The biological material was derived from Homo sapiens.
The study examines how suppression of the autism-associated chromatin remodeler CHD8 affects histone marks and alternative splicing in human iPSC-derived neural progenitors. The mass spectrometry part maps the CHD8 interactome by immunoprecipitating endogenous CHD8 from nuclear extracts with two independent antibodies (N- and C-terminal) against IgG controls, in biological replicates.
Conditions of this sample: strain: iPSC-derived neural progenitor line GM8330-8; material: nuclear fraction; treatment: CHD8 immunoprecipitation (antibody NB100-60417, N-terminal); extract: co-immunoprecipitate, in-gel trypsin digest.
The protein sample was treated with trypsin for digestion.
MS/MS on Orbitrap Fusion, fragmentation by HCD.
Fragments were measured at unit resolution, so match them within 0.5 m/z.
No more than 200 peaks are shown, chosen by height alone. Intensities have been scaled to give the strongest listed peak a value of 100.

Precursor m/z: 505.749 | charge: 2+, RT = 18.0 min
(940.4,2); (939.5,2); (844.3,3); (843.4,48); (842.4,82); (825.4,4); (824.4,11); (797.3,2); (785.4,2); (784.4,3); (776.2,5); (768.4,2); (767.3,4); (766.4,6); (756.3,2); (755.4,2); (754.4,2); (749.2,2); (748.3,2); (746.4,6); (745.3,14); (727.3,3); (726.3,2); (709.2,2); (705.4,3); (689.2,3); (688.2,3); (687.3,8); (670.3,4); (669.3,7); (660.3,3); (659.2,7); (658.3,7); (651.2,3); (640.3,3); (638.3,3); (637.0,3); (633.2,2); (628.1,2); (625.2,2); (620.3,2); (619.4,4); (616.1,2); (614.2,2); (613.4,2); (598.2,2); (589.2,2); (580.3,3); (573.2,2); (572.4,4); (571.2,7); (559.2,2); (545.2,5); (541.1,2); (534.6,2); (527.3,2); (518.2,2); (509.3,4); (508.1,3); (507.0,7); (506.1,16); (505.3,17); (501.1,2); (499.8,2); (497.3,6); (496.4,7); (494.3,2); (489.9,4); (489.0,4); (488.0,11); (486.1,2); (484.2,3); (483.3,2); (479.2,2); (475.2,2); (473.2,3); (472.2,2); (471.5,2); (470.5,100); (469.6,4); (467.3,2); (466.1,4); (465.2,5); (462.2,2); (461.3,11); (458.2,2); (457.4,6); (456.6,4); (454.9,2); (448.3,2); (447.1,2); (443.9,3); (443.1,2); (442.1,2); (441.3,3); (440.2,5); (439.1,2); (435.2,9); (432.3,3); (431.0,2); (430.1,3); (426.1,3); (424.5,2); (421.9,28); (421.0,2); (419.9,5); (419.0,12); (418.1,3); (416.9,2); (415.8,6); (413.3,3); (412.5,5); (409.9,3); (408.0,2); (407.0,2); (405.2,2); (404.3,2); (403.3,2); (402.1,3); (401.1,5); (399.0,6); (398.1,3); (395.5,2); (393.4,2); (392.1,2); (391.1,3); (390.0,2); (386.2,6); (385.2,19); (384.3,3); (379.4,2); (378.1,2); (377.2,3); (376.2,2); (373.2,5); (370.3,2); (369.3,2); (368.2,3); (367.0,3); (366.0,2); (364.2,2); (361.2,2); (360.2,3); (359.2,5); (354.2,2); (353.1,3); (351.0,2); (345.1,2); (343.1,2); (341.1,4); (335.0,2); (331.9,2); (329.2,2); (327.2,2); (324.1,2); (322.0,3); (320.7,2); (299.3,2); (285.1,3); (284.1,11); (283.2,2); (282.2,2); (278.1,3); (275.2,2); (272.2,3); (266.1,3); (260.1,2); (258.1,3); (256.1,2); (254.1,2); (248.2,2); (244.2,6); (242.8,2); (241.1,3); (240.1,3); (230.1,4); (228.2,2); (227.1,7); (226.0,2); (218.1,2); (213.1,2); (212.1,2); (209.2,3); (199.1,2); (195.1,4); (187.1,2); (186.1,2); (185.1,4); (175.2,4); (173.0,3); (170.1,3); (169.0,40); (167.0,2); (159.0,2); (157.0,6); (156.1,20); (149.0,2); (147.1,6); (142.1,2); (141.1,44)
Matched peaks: y1 = 156.1; y2 = 227.1; y3 = 284.1; y4 = 385.2; y5 = 484.2; y6 = 571.2; y7 = 658.3; y8 = 745.3; y9 = 842.4; y9++ = 421.9; y10 = 939.5; y10++ = 470.5; b2 = 169.0; b5 = 440.2; b9 = 784.4; y9-H2O = 824.4; y10-H2O++ = 461.3; b9-H2O = 766.4; a2 = 141.1; y4 iso1 = 386.2; y8 iso1 = 746.4; b9 iso1 = 785.4; y9-H2O iso1 = 825.4; y9 iso1 = 843.4
Putative peptide: APPSSSVTGAH
Probability correct: 99%
Molecular formula: C42H67N13O16
Calculated monoisotopic mass: 1009.4829 Da
Explained intensity: 47%
Bonds covered: 10 of 10
Source protein: Chromodomain-helicase-DNA-binding protein 8 (CHD8, Q9HCK8)
Location: 164-174
Stretches of unproven order: none